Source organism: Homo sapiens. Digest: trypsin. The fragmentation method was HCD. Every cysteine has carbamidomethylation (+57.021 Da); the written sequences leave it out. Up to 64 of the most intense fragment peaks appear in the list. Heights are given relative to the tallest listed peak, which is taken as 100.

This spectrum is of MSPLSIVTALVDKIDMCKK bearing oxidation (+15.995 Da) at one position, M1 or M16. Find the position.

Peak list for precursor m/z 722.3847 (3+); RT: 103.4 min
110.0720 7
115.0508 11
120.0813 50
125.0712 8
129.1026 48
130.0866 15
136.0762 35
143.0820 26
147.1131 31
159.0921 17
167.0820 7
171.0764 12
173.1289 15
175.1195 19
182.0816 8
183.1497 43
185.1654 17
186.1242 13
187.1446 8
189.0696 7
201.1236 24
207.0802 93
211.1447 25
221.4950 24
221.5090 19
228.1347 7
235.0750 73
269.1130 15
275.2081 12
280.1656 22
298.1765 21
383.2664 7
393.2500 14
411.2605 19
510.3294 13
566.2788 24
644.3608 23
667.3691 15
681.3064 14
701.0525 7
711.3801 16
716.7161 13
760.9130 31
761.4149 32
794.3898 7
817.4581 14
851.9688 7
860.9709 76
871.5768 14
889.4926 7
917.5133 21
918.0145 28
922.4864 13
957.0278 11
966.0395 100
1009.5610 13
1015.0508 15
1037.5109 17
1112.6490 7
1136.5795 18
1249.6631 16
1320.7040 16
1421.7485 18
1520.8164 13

The site turns out to be M1: M[Oxidation]SPLSIVTALVDKIDMCKK. What is seen for b2 at 235.0750, y15 2+ at 860.9709 and y17 2+ at 966.0395 fits M1 and does not fit M16.

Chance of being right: 99%
Annotation: 129.1026 y1-H2O, 130.0866 y1-NH3, 147.1131 y1, 171.0764 b2-CH4SO, 173.1289 int LS-CO, 183.1497 int PL-CO, 201.1236 int LS, 207.0802 a2, 211.1447 int PL, 235.0750 b2, 275.2081 y2, 280.1656 int SPL-H2O, 298.1765 int SPL, 411.2605 int PLSI, 510.3294 int PLSIV, 566.2788 y4, 644.3608 y17 3+, 681.3064 y5, 701.0525 p-CH4SO 3+, 711.3801 y12 2+, 716.7161 p-NH3 3+, 760.9130 y13 2+, 761.4149 y13 2+ isotope, 794.3898 y6, 817.4581 y14 2+, 851.9688 y15-H2O 2+, 860.9709 y15 2+, 917.5133 y16 2+, 918.0145 y16 2+ isotope, 922.4864 y7, 957.0278 y17-H2O 2+, 966.0395 y17 2+, 1009.5610 y18 2+, 1037.5109 y8, 1136.5795 y9, 1249.6631 y10, 1320.7040 y11, 1421.7485 y12, 1520.8164 y13